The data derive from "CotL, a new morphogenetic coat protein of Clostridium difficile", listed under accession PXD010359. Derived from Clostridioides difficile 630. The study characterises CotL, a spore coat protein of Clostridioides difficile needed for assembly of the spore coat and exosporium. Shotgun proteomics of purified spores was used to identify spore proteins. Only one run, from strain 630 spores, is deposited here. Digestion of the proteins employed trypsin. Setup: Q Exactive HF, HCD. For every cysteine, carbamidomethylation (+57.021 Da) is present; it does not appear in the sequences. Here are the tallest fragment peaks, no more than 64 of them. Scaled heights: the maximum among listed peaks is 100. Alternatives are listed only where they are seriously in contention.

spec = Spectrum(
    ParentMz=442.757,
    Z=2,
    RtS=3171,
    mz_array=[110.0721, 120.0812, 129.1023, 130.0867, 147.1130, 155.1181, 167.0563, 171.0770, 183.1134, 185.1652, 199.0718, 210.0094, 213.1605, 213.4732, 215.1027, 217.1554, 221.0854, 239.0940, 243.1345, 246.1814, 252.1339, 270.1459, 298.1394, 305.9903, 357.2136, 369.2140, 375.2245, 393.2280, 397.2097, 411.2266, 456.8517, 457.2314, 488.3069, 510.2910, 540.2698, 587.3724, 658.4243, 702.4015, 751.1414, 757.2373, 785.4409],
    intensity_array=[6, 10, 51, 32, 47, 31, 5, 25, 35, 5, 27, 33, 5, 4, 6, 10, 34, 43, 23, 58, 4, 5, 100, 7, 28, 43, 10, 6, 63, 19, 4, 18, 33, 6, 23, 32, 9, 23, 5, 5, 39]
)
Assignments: -
Candidate sequences: no reliable match